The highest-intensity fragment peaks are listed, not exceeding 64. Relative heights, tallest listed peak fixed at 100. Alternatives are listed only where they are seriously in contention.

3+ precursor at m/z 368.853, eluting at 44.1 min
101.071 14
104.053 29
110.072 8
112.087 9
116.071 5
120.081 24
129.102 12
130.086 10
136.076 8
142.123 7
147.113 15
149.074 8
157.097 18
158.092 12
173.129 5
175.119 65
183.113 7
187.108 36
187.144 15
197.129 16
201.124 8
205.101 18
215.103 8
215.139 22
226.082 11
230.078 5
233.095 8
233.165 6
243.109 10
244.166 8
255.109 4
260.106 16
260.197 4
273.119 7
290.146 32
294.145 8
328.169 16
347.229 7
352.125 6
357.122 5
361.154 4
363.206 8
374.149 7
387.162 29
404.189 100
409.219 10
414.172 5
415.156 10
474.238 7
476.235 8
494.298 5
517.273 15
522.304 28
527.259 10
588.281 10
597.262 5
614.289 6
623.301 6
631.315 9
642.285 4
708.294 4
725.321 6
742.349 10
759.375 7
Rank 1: LTMQNLNDR (50%) or ITMQNLNDR (50%)
Mass alone cannot separate the I and L versions.
Assignments for the first candidate: y_1 +R (175.119), y_2 +D (290.146), y_3 +N (404.189), y_4 +L (517.273), y_5 +N (631.315), y_6 +Q (759.375), b_2 +LT (215.139), b_4 +MQ (474.238), b_5 +N (588.281), y_1-NH3 (158.092), y_2-NH3 (273.119), y_3-NH3 (387.162), y_5-NH3 (614.289), y_6-NH3 (742.349), b_2-H2O (197.129), b_3-H2O (328.169), a_2 (187.144), internal TM-CO (205.101), internal ND (230.078), internal TM (233.095), internal QN (243.109), internal MQ (260.106), internal TMQ (361.154), internal MQN (374.149), imm(Q) (101.071), imm(M) (104.053), imm(R-NH3) (112.087)

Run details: Source species: Homo sapiens. Sample conditions: material: saliva; clinical group: healthy; fraction: 7. The proteins had been digested by trypsin. Fragmented by HCD.